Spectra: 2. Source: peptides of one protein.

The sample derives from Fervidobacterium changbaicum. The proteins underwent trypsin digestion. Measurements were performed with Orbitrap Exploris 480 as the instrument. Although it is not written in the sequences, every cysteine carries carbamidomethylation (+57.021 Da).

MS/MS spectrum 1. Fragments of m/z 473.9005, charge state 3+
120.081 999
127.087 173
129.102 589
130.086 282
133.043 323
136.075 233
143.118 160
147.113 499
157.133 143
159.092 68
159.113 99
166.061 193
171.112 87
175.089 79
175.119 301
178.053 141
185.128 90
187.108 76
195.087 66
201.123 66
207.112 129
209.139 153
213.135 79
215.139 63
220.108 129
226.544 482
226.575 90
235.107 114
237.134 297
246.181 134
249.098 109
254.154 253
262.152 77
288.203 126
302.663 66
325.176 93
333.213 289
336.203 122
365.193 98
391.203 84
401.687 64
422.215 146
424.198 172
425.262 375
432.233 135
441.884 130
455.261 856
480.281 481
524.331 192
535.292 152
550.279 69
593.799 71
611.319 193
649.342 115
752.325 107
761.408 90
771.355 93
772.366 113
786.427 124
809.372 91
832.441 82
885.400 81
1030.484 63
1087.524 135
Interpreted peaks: {"y1 +K": 147.11, "y2 +V": 246.18, "y3 +S": 333.21, "y4 +F": 480.28, "y5 +M": 611.32, "y6 +C": 771.36, "y7 +N": 885.40, "b3 +VQH": 365.19, "b4 +G": 422.22, "b6 +IN": 649.34, "b6++": 325.18, "b7 +C": 809.37, "y1-H2O": 129.10, "y1-NH3": 130.09, "F immonium": 120.08, "C(cam) immonium": 133.04}
Suggested sequence: VQHGINCMFSVK
Conf.: 0.95

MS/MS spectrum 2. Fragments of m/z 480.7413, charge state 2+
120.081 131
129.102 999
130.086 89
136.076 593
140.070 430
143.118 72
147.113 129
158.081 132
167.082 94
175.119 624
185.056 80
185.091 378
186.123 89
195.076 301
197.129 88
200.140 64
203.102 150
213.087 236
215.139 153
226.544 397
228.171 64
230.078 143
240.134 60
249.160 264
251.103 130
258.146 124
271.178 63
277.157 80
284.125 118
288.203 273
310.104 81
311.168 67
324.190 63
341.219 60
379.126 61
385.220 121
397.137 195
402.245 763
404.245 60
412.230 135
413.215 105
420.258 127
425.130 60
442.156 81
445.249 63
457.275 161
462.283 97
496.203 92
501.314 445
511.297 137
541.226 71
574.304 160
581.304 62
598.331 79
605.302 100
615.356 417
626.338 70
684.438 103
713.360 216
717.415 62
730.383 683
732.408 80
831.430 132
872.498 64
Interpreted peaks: {"y1 +R": 175.12, "y2 +L": 288.20, "y3 +N": 402.25, "y4 +V": 501.31, "y5 +N": 615.36, "y6 +D": 730.38, "y7 +T": 831.43, "y2-NH3": 271.18, "y3-NH3": 385.22, "y5-NH3": 598.33, "y6-NH3": 713.36, "b2-H2O": 213.09, "b4-H2O": 442.16, "b5-H2O": 541.23, "a2": 203.10}
Suggested sequence: ETDNVNLR
Conf.: 0.99

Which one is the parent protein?
LuxR family transcriptional regulator (CBS1_07530, A0ABX5QSV3).

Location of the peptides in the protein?
VQHGINCMFSVK (238-249), ETDNVNLR (481-488).

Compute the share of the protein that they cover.
The peptides include 20 of the 732 residues of the protein (3%).